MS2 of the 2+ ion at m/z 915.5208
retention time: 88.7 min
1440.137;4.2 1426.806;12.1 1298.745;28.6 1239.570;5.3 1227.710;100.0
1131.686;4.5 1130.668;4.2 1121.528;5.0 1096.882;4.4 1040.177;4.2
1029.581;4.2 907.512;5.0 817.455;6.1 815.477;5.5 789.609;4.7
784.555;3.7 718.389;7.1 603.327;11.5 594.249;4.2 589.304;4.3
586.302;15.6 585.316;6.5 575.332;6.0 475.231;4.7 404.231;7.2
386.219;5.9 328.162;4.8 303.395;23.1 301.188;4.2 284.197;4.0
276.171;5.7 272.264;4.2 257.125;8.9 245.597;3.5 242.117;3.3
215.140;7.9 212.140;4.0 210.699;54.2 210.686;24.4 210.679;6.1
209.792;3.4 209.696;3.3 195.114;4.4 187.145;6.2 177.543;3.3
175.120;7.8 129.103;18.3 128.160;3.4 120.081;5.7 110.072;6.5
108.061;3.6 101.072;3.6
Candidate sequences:
  KFQQAPTIVVNSAGITR - 0.99
Precursor error: +6.1 ppm
Explained intensity: 52%
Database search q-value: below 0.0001
Measured neutral mass: 1829.027 Da
Peak assignments:
175.120: y1 +R
718.389: y7
817.455: y8 +V
1227.710: y12
1298.745: y13 +A
1426.806: y14 +Q
276.171: b2 +KF
404.231: b3 +Q
603.327: b5 +QA
386.219: b3-H2O
585.316: b5-H2O
586.302: b5-NH3
575.332: a5
187.145: int TI-CO
215.140: int TI
257.125: int QQ
328.162: int QQA
475.231: int FQQA
101.072: Imm-Q
120.081: Imm-F

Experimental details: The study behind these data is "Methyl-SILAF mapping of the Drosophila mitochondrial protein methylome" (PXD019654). The sample was sourced from Drosophila melanogaster. Proteins were cut into peptides with trypsin. Fragment ions were generated by HCD.